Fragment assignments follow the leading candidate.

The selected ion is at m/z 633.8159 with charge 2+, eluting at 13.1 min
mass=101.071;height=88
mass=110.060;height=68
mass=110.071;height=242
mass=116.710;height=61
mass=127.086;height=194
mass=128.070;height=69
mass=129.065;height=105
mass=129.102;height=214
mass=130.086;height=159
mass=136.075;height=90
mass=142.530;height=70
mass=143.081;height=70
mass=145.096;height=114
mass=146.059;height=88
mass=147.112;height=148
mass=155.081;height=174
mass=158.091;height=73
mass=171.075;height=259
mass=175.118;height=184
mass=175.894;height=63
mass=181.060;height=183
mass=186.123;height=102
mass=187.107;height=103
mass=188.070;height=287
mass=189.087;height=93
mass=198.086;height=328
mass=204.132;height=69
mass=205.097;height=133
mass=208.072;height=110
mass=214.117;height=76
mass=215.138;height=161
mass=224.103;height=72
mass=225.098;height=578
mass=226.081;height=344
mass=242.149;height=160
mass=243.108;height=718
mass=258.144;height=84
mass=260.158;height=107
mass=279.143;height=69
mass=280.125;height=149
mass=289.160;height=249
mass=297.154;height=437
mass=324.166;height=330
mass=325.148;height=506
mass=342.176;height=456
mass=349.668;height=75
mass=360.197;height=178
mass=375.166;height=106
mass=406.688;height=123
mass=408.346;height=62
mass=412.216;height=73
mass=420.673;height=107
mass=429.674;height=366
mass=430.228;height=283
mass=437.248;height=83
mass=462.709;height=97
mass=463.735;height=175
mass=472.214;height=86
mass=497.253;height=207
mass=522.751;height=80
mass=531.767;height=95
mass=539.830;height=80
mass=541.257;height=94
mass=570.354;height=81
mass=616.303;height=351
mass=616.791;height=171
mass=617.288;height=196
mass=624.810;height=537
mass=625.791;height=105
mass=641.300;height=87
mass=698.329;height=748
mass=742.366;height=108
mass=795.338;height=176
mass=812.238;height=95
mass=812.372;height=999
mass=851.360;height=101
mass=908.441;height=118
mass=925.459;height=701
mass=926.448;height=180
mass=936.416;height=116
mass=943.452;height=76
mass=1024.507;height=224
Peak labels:
- 101.071: a1
- 110.071: imm. H
- 129.065: int. AG
- 158.091: y1-NH3
- 175.118: y1
- 186.123: int. NV-CO
- 214.117: int. NV
- 225.098: b2-H2O
- 226.081: b2-NH3
- 243.108: b2
- 289.160: y3
- 324.166: b3-H2O
- 325.148: b3-NH3
- 342.176: b3
- 349.668: y8²⁺
- 360.197: y4
- 406.688: y9²⁺
- 437.248: b4-H2O
- 497.253: y5
- 624.810: parent-H2O²⁺
- 698.329: y8
- 795.338: y9-NH3
- 812.372: y9
- 925.459: y10
First choice: QNVLNGGSHAGGR (99%)
Monoisotopic mass: 1265.6225 Da
Precursor mass error: -4.1 ppm
Observed mass: 1265.617 Da
Specificity: one end was not made by the enzyme
Order taken from the database: Q1-N2, G6-S8

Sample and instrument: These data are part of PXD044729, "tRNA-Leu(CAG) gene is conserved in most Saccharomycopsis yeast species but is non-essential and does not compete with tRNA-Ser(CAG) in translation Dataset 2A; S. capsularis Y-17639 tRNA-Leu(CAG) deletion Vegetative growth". This sample is of Saccharomycopsis capsularis origin. The proteins underwent trypsin digestion. Instrument: Q Exactive, HCD.